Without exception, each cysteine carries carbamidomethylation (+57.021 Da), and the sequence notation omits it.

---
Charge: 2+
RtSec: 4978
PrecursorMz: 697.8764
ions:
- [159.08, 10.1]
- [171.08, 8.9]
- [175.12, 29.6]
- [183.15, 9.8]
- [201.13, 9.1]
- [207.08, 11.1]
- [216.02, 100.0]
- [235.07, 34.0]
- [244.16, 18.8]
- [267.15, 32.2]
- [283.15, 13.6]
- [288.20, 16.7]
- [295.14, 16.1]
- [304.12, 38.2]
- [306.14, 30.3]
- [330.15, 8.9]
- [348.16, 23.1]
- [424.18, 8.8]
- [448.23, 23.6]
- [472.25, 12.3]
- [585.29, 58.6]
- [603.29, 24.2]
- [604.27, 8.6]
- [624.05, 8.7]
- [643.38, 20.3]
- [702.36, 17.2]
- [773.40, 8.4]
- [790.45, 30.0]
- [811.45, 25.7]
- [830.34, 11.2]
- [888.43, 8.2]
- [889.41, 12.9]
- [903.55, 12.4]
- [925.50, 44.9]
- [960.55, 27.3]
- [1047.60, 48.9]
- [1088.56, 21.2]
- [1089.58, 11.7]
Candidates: {"M(ox)SLSGLFANAVLR": "99%"}
Modifications: oxidation on M1; Chemical formula: C61H103N17O18S; Monoisotopic mass: 1393.7388 Da; Precursor error: -0.4 ppm; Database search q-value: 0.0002; Stretches of unproven order: M1-S2, A8-V11
Matched peaks:
175.12 → y1
288.20 → y2
643.38 → y6
790.45 → y7
903.55 → y8
960.55 → y9
1047.60 → y10
235.07 → b2
348.16 → b3
171.08 → b2-64
330.15 → b3-18
207.08 → a2

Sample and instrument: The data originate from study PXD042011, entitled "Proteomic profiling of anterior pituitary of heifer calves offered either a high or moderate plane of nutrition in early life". Organism(s): Bos taurus. Experimental condition: material: anterior pituitary; treatment: high plane of nutrition; time: 21 weeks of age. Proteolytic enzyme: trypsin. Mass spectrometer Q Exactive HF, fragmentation HCD.